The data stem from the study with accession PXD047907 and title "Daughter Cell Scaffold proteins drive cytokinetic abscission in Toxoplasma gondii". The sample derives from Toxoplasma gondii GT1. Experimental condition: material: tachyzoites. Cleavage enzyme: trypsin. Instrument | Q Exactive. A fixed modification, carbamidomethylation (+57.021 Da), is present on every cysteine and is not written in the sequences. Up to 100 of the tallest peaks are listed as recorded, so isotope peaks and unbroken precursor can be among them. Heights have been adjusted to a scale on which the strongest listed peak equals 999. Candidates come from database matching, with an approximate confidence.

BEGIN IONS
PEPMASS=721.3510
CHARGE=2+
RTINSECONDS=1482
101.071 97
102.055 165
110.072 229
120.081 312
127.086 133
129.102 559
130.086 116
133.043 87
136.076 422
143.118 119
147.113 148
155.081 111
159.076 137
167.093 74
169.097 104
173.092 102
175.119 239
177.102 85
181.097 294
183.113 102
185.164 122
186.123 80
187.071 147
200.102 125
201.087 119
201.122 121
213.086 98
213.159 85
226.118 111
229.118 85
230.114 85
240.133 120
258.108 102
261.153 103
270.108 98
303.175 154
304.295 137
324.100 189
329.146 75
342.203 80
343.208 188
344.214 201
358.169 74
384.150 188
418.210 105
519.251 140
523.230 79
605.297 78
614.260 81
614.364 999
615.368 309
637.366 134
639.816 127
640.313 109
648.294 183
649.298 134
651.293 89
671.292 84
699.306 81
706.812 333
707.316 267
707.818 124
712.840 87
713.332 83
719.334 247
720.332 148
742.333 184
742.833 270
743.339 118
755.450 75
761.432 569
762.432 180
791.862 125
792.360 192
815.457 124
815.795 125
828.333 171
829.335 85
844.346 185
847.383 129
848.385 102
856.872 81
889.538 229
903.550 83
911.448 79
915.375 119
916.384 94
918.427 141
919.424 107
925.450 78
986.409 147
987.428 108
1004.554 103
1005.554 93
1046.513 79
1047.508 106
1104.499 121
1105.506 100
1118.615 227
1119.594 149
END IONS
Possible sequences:
- YCNDKFPGTIAR (99%)
Modified residues: only the fixed ones
Monoisotopic mass: 1440.6820 Da
Explained intensity: 28%
Backbone bonds with an ion: 7 of 11
Source protein: Micronemal protein 1 (MIC1, O00834)
Taxon: Toxoplasma gondii
Measured neutral mass: 1440.687 Da
Residues whose order the peaks leave open: P7-A11
What each peak is: F immonium 120.081; C(cam) immonium 133.043; Y immonium 136.076; y1 175.119; b2 324.100; y6 614.364; y6 isotope 615.368; y11 2+ 639.816; y11 2+ isotope 640.313; prec-NH3 2+ 712.840; y7 761.432; y7 isotope 762.432; b6 828.333; b6 isotope 829.335; y8 889.538; y9 1004.554; y9 isotope 1005.554